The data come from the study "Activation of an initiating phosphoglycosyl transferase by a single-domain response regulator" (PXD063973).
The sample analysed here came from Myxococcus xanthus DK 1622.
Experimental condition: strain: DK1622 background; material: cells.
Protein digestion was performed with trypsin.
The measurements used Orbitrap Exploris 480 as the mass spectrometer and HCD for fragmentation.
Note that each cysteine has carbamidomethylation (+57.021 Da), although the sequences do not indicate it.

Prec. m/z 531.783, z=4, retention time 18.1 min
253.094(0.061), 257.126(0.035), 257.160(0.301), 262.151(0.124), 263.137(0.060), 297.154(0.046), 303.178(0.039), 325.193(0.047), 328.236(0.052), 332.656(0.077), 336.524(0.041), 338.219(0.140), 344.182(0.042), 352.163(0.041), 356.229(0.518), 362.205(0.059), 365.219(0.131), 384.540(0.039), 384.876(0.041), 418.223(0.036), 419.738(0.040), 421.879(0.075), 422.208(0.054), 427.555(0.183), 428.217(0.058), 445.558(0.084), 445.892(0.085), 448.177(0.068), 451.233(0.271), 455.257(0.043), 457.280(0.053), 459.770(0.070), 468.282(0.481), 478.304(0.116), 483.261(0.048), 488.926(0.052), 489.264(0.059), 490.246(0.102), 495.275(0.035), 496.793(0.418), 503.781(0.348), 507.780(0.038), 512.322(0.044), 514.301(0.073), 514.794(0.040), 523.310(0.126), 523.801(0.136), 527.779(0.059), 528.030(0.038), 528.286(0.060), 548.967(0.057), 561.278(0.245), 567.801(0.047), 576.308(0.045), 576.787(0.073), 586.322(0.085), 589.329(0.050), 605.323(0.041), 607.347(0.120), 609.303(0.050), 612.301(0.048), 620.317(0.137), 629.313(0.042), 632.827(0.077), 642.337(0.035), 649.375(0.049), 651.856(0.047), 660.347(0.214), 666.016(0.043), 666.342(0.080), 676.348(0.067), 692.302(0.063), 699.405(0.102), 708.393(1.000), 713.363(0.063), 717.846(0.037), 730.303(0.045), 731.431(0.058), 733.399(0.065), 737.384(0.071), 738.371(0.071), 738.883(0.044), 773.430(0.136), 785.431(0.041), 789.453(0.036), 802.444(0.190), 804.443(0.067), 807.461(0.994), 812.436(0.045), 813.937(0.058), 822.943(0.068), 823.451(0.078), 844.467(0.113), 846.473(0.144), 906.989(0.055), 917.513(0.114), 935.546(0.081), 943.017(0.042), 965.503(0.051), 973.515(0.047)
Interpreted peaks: 325.19: b7²⁺, 384.54: b12³⁺, 384.88: b12³⁺ isotope, 427.56: b13³⁺, 451.23: b14³⁺, 488.93: b15³⁺, 489.26: b15³⁺ isotope, 490.25: y3, 507.78: b11²⁺, 512.32: b6, 561.28: y4, 567.80: b12-NH3²⁺, 576.31: b12²⁺, 632.83: y11²⁺, 642.34: y18³⁺, 649.38: b7, 660.35: y5, 666.02: y19³⁺, 676.35: b14²⁺, 738.37: y13²⁺, 773.43: y6, 844.47: y7, 973.52: y8
Top hit: KAAAAVHPNPGHEALVAWER
Estimated confidence: 0.99
Modified residues: none
Theoretical neutral mass: 2123.1025 Da
Protein's organism: Myxococcus xanthus
Order taken from the database: A3-V6, P8-N9, P10-G11, W18-R20
Likely also present: AGKVTELFAK (2+), giving 257.16: b3, 356.23: b4, 365.22: y3, 457.28: b5, 478.30: y4, 586.32: b6, 607.35: y5, 699.41: b7, 708.39: y6, 807.46: y7, 846.47: b8, 917.51: b9